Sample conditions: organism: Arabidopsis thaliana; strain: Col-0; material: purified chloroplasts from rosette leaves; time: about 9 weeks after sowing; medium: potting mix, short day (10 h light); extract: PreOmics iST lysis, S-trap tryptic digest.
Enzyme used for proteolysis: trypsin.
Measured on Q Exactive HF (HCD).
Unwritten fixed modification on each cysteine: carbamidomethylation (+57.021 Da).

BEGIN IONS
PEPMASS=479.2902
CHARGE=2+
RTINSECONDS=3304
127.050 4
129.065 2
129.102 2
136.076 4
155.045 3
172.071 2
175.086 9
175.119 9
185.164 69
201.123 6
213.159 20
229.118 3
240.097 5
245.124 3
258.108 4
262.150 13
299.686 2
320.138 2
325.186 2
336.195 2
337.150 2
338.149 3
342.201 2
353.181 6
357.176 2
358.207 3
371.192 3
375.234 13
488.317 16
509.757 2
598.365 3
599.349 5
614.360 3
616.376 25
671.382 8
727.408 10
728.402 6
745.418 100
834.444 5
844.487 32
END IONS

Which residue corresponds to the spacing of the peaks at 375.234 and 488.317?
Measured gap 113.083 versus residue mass 113.084: a match to leucine or isoleucine (L/I).

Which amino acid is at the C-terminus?
Arginine (R)

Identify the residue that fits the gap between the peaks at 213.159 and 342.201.
Observed 129.042, residue mass 129.043, matched to glutamate (E).

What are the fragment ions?
y1 175.119, y2 262.150, y3 375.234, y4 488.317, y5 616.376, y6 745.418, y7 844.487, b2 213.159, b3 342.201, y2-17 245.124, y3-17 358.207, y5-18 598.365, y5-17 599.349, y5-18^2 299.686, y6-18 727.408, a2 185.164, int. LS 201.123, int. VE 229.118, int. EQ-18 240.097, int. EQ 258.108, int. EQL-18 353.181, int. VEQ 357.176, int. EQL 371.192

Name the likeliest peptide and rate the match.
{"IVEQLLSR": "99%"}

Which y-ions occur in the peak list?
y1, y2, y3, y4, y5, y6 and y7.

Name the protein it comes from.
Uncharacterized protein At2g34460, chloroplastic (At2g34460, Q8H124, Arabidopsis thaliana), residues 62 to 69 (not unique: other genes encoding it, 2).

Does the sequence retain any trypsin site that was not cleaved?
Zero missed sites.

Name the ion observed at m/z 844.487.
m/z 844.487 = y7; the last 7 residues (VEQLLSR), charge 1+.